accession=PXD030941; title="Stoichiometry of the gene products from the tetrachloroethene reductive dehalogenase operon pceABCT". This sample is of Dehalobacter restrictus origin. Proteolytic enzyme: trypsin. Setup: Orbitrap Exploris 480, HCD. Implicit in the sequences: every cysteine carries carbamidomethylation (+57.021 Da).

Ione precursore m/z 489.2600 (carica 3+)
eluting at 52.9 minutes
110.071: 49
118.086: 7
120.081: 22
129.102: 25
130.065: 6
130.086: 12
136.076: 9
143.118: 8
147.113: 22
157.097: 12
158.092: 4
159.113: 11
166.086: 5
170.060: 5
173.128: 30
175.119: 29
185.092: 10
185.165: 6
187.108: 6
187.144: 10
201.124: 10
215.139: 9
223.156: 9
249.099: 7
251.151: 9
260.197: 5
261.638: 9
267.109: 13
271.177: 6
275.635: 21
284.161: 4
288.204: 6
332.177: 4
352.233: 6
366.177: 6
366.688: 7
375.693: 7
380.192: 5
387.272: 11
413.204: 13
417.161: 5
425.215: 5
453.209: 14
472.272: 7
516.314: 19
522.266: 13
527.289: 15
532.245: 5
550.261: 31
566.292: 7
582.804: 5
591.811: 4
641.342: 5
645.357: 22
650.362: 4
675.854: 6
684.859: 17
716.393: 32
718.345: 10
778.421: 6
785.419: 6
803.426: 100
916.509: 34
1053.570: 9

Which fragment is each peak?
ion	m/z
H immonium	110.071
a2	157.097
y1-NH3	158.092
int. SV-CO	159.113
int. LS-CO	173.128
y1	175.119
b2	185.092
int. SV	187.108
int. LS	201.124
int. HL-CO	223.156
int. EH-H2O	249.099
int. HL	251.151
int. EH	267.109
y2-NH3	271.177
b5^2+	275.635
b3	284.161
y2	288.204
b6^2+	332.177
int. VEH	366.177
b7-H2O^2+	366.688
b7^2+	375.693
int. EHL	380.192
y3	387.272
b4	413.204
int. SAEE	417.161
int. SVEH	453.209
y4	516.314
a5	522.266
y9^2+	527.289
b5	550.261
y10-H2O^2+	582.804
y10^2+	591.811
y11^2+	641.342
y5	645.357
y12-H2O^2+	675.854
y12^2+	684.859
y6	716.393
y7-H2O	785.419
y7	803.426
y8	916.509
y9	1053.570

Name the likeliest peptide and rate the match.
PSVEHLSAEEVLR, confident, 99%

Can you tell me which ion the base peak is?
m/z 803.426 is identified as y7, representing the last 7 residues (SAEEVLR), charge 1+.

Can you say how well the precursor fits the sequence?
The calculated m/z is 489.2597, so the error is +0.6 ppm.

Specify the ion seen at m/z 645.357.
m/z 645.357 corresponds to y5, i.e. the last 5 residues (EEVLR), charge 1+.

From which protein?
4Fe-4S ferredoxin-type domain-containing protein (GQ588_06375, A0A857DHB8), residues 45 to 57.